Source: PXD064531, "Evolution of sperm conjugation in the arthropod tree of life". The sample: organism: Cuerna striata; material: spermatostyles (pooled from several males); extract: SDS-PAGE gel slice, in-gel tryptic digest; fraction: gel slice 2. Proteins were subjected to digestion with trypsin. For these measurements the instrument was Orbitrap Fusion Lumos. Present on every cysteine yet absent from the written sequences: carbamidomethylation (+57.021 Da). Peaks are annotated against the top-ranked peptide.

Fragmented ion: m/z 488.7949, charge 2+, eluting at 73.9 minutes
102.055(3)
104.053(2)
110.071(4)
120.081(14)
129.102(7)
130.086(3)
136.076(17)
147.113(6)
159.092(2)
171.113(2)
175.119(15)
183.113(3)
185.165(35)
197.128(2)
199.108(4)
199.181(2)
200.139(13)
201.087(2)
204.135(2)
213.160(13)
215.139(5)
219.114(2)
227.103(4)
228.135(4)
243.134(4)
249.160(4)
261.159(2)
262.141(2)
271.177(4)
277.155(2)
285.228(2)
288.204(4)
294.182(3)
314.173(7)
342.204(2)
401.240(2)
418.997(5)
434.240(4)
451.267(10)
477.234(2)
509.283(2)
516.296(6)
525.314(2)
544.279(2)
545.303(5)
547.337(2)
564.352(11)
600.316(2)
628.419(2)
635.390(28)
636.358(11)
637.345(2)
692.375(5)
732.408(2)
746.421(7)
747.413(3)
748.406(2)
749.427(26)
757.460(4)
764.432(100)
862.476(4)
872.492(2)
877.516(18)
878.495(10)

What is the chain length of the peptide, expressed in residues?
Number of residues: 8.

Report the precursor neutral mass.
975.575 Da [(m/z − 1.00728) × 2].

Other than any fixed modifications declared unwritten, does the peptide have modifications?
No modification to report.

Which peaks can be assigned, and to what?
175.119 y1
288.204 y2
451.267 y3
564.352 y4
635.390 y5
764.432 y6
877.516 y7
213.160 b2
342.204 b3
271.177 y2-NH3
434.240 y3-NH3
746.421 y6-H2O
185.165 a2
201.087 internal-EA
215.139 internal-LE-CO
243.134 internal-LE
249.160 internal-LY-CO
277.155 internal-LY
314.173 internal-LEA
477.234 internal-EALY
102.055 imm(E)
136.076 imm(Y)

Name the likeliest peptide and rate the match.
  VLEALYIR, probability 0.99